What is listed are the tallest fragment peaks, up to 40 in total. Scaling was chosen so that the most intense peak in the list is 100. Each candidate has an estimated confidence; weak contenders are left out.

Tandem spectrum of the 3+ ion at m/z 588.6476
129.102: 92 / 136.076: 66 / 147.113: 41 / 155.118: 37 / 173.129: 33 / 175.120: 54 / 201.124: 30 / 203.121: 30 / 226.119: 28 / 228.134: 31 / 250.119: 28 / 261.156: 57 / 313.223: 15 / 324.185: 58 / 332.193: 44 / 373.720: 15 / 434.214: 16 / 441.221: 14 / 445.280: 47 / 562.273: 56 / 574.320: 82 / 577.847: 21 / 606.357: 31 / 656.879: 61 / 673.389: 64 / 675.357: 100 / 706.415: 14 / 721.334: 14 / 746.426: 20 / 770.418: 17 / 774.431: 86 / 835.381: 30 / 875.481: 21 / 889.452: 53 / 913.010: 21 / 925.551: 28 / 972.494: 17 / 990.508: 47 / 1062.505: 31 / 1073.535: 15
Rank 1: NYRQLVDTTVELANK
Est. probability: 0.99
Other contenders: none in contention
Mods: none; Precursor error: -0.2 ppm; Intensity explained: 65%; Cleavages seen: 12 of 14; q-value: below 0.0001; Protein's organism: Mus musculus; Precursor neutral mass: 1762.921 Da; Order taken from the database: N1-R3
Marked peaks: 147.113 -> y1; 261.156 -> y2; 332.193 -> y3; 445.280 -> y4; 574.320 -> y5; 673.389 -> y6; 875.481 -> y8; 434.214 -> b3; 562.273 -> b4; 675.357 -> b5; 774.431 -> b6; 889.452 -> b7; 990.508 -> b8; 129.102 -> y1-H2O; 972.494 -> b8-H2O; 1073.535 -> b9-H2O; 250.119 -> a2; 746.426 -> a6; 173.129 -> int. TV-CO; 201.124 -> int. TV; 136.076 -> imm(Y)

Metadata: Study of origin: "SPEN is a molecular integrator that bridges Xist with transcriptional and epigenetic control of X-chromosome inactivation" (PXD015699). In terms of species, the sample is from Mus musculus. Sample details: material: nuclear extract; extract: GFP-trap immunoprecipitate. Protease used: trypsin. The instrument in this experiment was Q Exactive HF-X; ions were fragmented by HCD.